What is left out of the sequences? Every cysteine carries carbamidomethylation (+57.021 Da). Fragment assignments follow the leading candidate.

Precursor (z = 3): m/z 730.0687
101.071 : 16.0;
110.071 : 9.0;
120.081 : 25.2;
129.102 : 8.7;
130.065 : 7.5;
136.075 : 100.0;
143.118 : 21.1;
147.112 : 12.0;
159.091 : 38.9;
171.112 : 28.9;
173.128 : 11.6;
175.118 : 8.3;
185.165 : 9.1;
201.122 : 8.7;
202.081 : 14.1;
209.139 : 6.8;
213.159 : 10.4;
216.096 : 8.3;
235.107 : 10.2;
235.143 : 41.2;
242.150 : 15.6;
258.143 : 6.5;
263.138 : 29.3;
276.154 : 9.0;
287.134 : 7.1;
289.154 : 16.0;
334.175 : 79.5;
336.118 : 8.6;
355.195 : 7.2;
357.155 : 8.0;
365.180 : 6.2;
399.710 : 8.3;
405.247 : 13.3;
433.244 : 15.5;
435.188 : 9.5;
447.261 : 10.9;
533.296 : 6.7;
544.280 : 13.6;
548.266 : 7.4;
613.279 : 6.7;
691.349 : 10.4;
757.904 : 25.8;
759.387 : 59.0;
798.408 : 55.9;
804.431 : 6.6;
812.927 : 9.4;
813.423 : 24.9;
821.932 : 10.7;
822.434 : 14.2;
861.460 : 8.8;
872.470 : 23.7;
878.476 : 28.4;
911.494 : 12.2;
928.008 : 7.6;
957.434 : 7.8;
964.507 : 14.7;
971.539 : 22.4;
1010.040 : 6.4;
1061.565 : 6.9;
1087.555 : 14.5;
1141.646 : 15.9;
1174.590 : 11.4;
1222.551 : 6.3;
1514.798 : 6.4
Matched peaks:
ion	m/z
y1 +K	147.112
y2 +E	276.154
y4 +KE	533.296
y6 +PE	759.387
y7 +L	872.470
y8 +V	971.539
y10 +GI	1141.646
y15	1514.798
y15 2+	757.904
y16 2+ +Q	821.932
y17 2+ +L	878.476
y18 2+ +V	928.008
b2 +VA	171.112
b3 +Y	334.175
b4 +V	433.244
y1-H2O	129.102
y2-H2O	258.143
y16-H2O 2+	812.927
y16-NH3 2+	813.423
a2	143.118
a4	405.247
internal-VL-CO	185.165
internal-GSG	202.081
internal-VL	213.159
internal-AY	235.107
internal-YV-CO	235.143
internal-LQ	242.150
internal-YV	263.138
internal-GTAG	287.134
internal-PEK	355.195
internal-AYVL	447.261
internal-PEKEE	613.279
Q immonium	101.071
Y immonium	136.075
y16 2+ isotope	822.434
Putative peptide: VAYVLQGSGTAGIVLPEKEEK - secure
Elemental formula: C98H162N24O32; Monoisotopic mass: 2187.1787 Da; Precursor mass error: +2.5 ppm; Matched intensity: 67%; Cleavages seen: 12 of 20; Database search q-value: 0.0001; Neutral mass: 2187.184 Da

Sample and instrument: The sample under study is from Arabidopsis thaliana. The protease used was trypsin. The peptide ions were fragmented by HCD; the mass spectrometer was LTQ.